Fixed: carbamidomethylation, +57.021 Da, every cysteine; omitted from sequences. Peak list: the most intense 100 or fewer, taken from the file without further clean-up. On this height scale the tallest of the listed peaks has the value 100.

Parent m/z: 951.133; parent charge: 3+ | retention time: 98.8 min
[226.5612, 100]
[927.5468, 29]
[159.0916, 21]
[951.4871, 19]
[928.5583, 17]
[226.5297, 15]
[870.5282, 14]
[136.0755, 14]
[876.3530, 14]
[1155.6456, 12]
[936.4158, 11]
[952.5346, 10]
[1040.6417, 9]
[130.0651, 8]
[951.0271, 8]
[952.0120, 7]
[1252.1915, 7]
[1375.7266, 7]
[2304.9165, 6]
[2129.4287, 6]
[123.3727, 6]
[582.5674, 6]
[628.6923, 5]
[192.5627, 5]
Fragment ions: 870.5282 -> y8, 927.5468 -> y9, 1040.6417 -> y10, 1155.6456 -> y11, 1375.7266 -> y13, 936.4158 -> b8, 136.0755 -> Imm-Y, 159.0916 -> Imm-W, 928.5583 -> y9 13C
Possible peptides: {"VFTCEEGIPEGWAGYDIGPASIELIK": "possible"}

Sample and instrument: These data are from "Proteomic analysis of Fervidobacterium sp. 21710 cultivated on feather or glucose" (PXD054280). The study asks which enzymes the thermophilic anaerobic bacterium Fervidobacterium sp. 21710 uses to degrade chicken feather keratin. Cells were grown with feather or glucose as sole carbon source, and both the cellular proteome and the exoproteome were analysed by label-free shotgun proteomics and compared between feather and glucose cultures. Sample details: organism: Fervidobacterium sp; strain: DSM 21710; genome: CP126500. The peptides result from digestion with trypsin. Recorded on Orbitrap Exploris 480.